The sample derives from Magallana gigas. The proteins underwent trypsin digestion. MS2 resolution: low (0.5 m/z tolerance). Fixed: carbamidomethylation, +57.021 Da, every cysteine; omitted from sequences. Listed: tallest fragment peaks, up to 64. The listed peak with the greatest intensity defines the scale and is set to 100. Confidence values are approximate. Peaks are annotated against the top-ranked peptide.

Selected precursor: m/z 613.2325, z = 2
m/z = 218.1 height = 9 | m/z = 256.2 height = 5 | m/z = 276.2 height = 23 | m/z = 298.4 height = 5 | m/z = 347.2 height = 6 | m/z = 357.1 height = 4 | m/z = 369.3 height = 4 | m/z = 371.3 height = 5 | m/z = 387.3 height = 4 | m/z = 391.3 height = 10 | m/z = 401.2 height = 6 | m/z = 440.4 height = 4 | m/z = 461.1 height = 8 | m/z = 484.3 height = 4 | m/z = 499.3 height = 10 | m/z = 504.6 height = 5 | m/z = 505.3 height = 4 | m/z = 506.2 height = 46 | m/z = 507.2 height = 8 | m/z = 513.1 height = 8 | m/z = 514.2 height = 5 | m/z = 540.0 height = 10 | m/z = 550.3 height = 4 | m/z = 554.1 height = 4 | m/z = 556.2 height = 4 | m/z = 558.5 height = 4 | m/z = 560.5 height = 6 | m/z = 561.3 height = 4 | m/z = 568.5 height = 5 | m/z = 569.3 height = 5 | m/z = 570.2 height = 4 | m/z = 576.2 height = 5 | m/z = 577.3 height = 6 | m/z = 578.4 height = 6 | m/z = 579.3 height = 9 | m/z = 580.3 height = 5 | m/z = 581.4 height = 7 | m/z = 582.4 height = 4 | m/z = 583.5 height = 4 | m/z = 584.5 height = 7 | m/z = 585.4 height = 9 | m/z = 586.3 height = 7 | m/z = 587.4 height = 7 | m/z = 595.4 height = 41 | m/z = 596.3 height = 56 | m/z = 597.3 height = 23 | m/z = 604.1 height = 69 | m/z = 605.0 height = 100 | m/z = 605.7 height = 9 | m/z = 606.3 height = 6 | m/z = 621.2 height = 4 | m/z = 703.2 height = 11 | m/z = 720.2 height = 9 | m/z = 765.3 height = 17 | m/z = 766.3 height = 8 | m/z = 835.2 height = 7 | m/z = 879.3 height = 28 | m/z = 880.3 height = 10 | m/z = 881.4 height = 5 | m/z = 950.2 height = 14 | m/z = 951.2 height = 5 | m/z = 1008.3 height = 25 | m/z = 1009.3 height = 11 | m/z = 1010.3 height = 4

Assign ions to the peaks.
b2 at 218.1, y2 at 276.2, b3 at 347.2, y3 at 391.3, b4 at 461.1, y4 at 506.2, y4 isotope at 507.2, precursor-H2O^2 at 604.1, b5 at 621.2, b6-NH3 at 703.2, b6 at 720.2, y6 at 765.3, y6 isotope at 766.3, b7 at 835.2, y7 at 879.3, y7 isotope at 880.3, b8 at 950.2, b8 isotope at 951.2, y8 at 1008.3, y8 isotope at 1009.3

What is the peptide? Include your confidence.
GCENCVDDTR (confidence 99%)

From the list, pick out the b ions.
b2, b3, b4, b5, b6, b7 and b8.